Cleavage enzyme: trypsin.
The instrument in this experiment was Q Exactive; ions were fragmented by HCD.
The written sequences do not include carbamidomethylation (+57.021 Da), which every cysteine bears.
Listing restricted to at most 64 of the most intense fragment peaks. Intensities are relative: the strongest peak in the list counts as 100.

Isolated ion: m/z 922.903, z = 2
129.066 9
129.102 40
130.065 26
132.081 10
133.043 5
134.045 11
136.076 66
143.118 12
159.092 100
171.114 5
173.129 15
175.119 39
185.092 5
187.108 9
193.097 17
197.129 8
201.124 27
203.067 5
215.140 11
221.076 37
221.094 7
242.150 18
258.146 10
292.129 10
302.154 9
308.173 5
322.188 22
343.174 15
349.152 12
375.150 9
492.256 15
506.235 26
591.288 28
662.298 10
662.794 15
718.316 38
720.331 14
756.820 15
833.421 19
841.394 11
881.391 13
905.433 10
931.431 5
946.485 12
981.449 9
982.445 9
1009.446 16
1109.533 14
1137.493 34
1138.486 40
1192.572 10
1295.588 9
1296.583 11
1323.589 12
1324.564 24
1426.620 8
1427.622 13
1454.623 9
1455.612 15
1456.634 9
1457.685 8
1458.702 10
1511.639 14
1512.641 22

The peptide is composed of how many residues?
Residue count: 15.

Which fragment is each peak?
y1 +D	134.045
y2 +S	221.076
b3 +RGE	343.174
b4 +Y	506.235
b6 +PD	718.316
b7 +Y	881.391
b8 +Q	1009.446
b9 +Q	1137.493
b10 +W	1323.589
b10^2	662.298
b11 +M	1454.623
b12 +G	1511.639
y2-H2O	203.067
a8	981.449
a10	1295.588
a11	1426.620
internal-GLS	258.146
internal-MGL	302.154
internal-WMG	375.150
Imm-Y	136.076
Imm-W	159.092
b10^2 isotope	662.794
a8 isotope	982.445
a10 isotope	1296.583
a11 isotope	1427.622
b12 isotope	1512.641

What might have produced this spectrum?
RGEYPDYQQWMGLSD [0.99]

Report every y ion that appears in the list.
y1 and y2.

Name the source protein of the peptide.
Gamma-crystallin B (CRYGB, P07316), residues 60 to 74 (other genes whose proteins hold it: 1).